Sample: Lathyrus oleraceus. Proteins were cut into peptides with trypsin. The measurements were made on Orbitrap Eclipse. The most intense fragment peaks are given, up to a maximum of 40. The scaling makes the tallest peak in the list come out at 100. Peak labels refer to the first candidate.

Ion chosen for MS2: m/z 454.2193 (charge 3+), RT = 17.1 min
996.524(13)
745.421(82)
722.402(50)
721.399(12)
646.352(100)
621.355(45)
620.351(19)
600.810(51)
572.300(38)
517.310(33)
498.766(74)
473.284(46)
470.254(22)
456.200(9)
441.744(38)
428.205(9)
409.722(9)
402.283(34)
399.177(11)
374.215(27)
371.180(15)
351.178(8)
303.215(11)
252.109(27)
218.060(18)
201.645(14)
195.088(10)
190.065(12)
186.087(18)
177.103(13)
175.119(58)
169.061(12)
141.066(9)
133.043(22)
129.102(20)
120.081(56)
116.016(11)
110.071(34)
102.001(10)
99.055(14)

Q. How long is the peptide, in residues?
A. 12 residues.

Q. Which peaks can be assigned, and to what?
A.
y5 646.35
y6 745.42
y9^2+ 498.77
y1 175.12
immonium F 120.08
y11^2+ 600.81
y10^2+ 572.30
y7^2+ 441.74
y3 402.28
immonium H 110.07
y4 517.31
int. GGH 252.11
y8^2+ 470.25
a1 133.04
b2 218.06
y3^2+ 201.65
y9 996.52
a2 190.07
y2 303.22
int. FGGH 399.18
int. GH 195.09
int. GGHV 351.18

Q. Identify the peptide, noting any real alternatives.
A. C[Carbamidomethyl]GFGGHVEDVKR (almost certain)
Probable co-eluting peptide: ANTFVAQR, 2+, precursor 453.74. Ions: b2 186.09, y3 374.22, y4 473.28, y5 620.35, y6 721.40